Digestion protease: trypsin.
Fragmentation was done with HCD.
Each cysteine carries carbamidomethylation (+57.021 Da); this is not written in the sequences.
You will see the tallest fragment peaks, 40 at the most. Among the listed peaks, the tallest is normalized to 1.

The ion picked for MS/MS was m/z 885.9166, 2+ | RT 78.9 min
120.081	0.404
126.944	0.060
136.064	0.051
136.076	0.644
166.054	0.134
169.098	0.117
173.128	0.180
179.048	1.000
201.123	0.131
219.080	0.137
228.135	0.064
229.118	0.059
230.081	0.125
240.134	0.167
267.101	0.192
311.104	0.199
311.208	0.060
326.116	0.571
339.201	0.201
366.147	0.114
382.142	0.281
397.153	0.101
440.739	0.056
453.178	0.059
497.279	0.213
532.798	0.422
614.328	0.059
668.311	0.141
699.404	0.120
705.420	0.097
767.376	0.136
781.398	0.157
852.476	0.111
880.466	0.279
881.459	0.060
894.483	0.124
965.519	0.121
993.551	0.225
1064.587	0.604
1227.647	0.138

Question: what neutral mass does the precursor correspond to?
Multiplying (m/z − 1.00728) by 2 gives a neutral mass of 1769.819 Da.

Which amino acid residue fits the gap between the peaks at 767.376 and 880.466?
Here the gap is 113.090, a match for leucine or isoleucine (L/I) with its residue mass of 113.084.

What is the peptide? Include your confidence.
- VPAAGWGQILAYM(+15.99)AFC | almost certain

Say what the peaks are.
179.048 (y1); 326.116 (y2); 397.153 (y3); 339.201 (b4); 767.376 (b8); 880.466 (b9); 993.551 (b10); 1064.587 (b11); 1227.647 (b12); 311.208 (a4); 852.476 (a9); 169.098 (PA internal); 219.080 (M(+15.99)A internal); 240.134 (PAA internal); 311.104 (YM(+15.99) internal); 366.147 (M(+15.99)AF internal); 382.142 (AYM(+15.99) internal); 453.178 (AYM(+15.99)A internal); 120.081 (imm(F)); 136.076 (imm(Y))

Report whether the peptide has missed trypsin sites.
The peptide contains none.

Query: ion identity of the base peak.
Peak at m/z 179.048, assigned y1: the last residue (C), charge 1+.